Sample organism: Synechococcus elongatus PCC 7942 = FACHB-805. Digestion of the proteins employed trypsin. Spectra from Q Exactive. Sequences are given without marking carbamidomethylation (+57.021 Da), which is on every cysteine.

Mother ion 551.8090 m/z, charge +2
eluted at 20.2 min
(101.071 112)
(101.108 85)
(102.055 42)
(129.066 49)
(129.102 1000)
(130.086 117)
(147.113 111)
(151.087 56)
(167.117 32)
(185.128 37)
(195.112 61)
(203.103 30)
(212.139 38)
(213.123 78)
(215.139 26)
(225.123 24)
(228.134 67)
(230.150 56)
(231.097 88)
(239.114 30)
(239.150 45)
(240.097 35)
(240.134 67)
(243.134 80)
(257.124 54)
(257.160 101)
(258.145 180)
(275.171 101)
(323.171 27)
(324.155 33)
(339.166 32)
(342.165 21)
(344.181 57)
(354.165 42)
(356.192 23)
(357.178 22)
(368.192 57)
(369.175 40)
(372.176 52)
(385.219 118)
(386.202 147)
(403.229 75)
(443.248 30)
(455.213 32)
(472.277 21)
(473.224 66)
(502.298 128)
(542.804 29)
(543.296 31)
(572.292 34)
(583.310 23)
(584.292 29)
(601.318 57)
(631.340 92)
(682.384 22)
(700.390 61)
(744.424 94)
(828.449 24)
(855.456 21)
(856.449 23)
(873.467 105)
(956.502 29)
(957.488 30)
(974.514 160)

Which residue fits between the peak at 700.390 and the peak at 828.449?
The match is glutamine (Q): gap 128.059, residue mass 128.059.

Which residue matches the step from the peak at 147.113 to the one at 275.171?
For a gap of 128.058, the match is glutamine (Q), with residue mass 128.059.

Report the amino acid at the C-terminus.
Lysine [K].

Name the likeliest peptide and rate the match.
KTELEVQQK
Est. probability: 0.99

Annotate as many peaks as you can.
101.071 [Q immonium] | 101.108 [a1] | 102.055 [E immonium] | 129.102 [y1-H2O] | 130.086 [y1-NH3] | 147.113 [y1] | 203.103 [int(TE-CO)] | 212.139 [b2-H2O] | 213.123 [b2-NH3] | 215.139 [int(EL-CO)] | 225.123 [int(EL-H2O)] | 228.134 [int(VQ)] | 230.150 [b2] | 231.097 [int(TE)] | 243.134 [int(EL)] | 257.124 [int(QQ)] | 257.160 [y2-H2O] | 258.145 [y2-NH3] | 275.171 [y2] | 339.166 [int(EVQ-H2O)] | 342.165 [b3-NH3] | 344.181 [int(TEL)] | 354.165 [int(ELE-H2O)] | 356.192 [int(VQQ)] | 357.178 [int(EVQ)] | 372.176 [int(ELE)] | 385.219 [y3-H2O] | 386.202 [y3-NH3] | 403.229 [y3] | 472.277 [b4] | 473.224 [int(TELE)] | 502.298 [y4] | 542.804 [parent-H2O++] | 543.296 [parent-NH3++] | 583.310 [b5-H2O] | 584.292 [b5-NH3] | 601.318 [b5] | 631.340 [y5] | 700.390 [b6] | 744.424 [y6] | 828.449 [b7] | 855.456 [y7-H2O] | 873.467 [y7] | 956.502 [b8] | 957.488 [y8-NH3] | 974.514 [y8]

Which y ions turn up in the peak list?
y1, y2, y3, y4, y5, y6, y7 and y8.